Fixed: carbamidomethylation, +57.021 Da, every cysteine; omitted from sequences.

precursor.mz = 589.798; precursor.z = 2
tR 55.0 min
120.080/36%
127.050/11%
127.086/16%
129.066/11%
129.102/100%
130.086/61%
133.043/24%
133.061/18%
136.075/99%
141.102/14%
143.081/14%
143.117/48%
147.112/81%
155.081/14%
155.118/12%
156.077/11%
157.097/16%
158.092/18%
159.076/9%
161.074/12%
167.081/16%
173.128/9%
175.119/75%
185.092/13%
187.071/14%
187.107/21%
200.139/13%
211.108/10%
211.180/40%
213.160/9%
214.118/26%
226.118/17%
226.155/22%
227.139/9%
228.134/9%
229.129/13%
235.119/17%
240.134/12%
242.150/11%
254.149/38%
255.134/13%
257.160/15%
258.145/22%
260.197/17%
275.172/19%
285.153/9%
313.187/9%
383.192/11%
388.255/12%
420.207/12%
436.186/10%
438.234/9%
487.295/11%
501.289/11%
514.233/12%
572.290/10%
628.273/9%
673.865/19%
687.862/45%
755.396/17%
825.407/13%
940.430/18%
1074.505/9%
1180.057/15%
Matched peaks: y1 +K = 147.112, y2 +Q = 275.172, y3 +I = 388.255, b2 +(+26)-VQ = 254.149, b3 +E = 383.192, b4 +M = 514.233, b5 +N = 628.273, y1-H2O = 129.102, y1-NH3 = 130.086, y2-H2O = 257.160, y2-NH3 = 258.145, a2 = 226.155, immonium Y = 136.075
Candidate: (+26)-VQEMNYIQK [90%]
Modifications: an acetaldehyde adduct on the N-terminus; Theoretical neutral mass: 1177.5801 Da; Matched intensity: 37%; Backbone bonds with an ion: 7 of 8; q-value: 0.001; Source protein: Long-chain-fatty-acid--CoA ligase 4 (ACSL4, O60488)

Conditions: This sample is of Homo sapiens origin. The digesting enzyme was trypsin. Mass spectrometer: Q Exactive HF. Fragmentation method: HCD.